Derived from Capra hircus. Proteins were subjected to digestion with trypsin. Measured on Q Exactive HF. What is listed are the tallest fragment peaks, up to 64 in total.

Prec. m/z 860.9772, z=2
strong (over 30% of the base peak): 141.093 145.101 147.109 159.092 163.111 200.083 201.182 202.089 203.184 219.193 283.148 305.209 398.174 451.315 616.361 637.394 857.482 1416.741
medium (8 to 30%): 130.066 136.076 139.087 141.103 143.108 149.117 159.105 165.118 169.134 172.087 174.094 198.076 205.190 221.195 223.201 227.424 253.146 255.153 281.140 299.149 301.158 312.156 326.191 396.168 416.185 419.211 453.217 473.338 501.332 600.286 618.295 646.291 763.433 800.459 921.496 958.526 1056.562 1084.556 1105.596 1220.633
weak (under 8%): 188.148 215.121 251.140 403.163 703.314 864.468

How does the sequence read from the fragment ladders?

Given a precursor m/z of 860.9772 and a charge of 2+, the neutral mass equals 1719.940 Da.

Starting from water plus a proton (19.018), the y series reads from the C-terminus:
y1 451.315: +432.297 = K(+304.21)
y2 637.394: +186.079 = W
y3 800.459: +163.065 = Y
y4 857.482: +57.023 = G
y5 958.526: +101.044 = T
y6 1105.596: +147.070 = F
y7 1220.633: +115.037 = D
Step from the last y ion to MH+: 500.31 = a gap (could be P + V, after taking off the terminal +304.21, in either order)

b series from the N-terminal end, starting value H+ (1.007):
b2 501.332: +500.325 = a gap (could be P + V, after taking off the terminal +304.21, in either order)
b3 616.361: +115.029 = D
b4 763.433: +147.072 = F
b5 864.468: +101.035 = T
b6 921.496: +57.028 = G
b7 1084.556: +163.060 = Y
From the last b ion to the whole peptide (MH+, less water): 618.38 = a gap (could be K(+304.21) + W, in either order)

Putting the steps together: <gap 500.325>DFTGYWK[iTRAQ8plex]. This is not a full sequence.

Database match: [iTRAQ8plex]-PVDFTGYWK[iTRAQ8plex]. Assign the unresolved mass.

The gap of 500.325 is [iTRAQ8plex]-PV, calculated 500.327.
The whole peptide comes to 1719.945 Da, against 1719.940 measured.

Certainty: high
Peaks accounted for: 451.315 (y1), 637.394 (y2), 616.361 (b3), 857.482 (y4), 159.092 (Imm-W), 305.209 (tag ion), 136.076 (Imm-Y), 921.496 (b6), 800.459 (y3), 501.332 (b2), 473.338 (a2), 1084.556 (b7), 958.526 (y5), 1056.562 (a7), 763.433 (b4), 1105.596 (y6), 1220.633 (y7), 864.468 (b5)